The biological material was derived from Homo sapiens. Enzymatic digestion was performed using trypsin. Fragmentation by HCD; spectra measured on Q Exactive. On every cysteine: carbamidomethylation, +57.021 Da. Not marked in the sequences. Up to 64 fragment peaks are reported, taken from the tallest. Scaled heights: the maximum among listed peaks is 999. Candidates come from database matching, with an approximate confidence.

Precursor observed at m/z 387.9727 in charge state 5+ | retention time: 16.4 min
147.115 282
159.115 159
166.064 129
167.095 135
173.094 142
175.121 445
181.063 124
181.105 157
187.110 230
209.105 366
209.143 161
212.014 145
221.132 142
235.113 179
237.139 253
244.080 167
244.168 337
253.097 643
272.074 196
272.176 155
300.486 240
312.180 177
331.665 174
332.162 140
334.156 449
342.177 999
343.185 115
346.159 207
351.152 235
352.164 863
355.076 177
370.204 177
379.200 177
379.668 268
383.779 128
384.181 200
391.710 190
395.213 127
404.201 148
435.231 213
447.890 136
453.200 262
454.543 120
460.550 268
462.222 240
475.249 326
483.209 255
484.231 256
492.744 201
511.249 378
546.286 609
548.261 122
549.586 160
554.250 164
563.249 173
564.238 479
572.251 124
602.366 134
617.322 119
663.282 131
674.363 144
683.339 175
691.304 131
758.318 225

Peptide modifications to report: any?
No reportable modification.

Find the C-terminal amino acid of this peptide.
That is arginine (R).

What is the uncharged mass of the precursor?
Using (m/z − 1.00728) × 5, the mass is 1934.827 Da.

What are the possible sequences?
#1 ECDFREDDSVHAYHR (prob. 99%)

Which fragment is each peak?
- y1, 175.12
- y2, 312.18
- y3, 475.25
- y4, 546.29
- y5, 683.34
- y5^2, 342.18
- y6^2, 391.71
- y7^2, 435.23
- y8^2, 492.74
- y11^3, 462.22
- y12^3, 511.25
- y13^3, 549.59
- y8-NH3^2, 484.23
- b2-H2O, 272.07
Probable co-eluting peptide: HDVMAHVHTFGHCCPK/5 at m/z 387.38, with y1 147.12, y2 244.17, b2 253.10, b3 352.16, y3 404.20, b4 483.21, b5 554.25, y4 564.24, b6 691.30, y6 758.32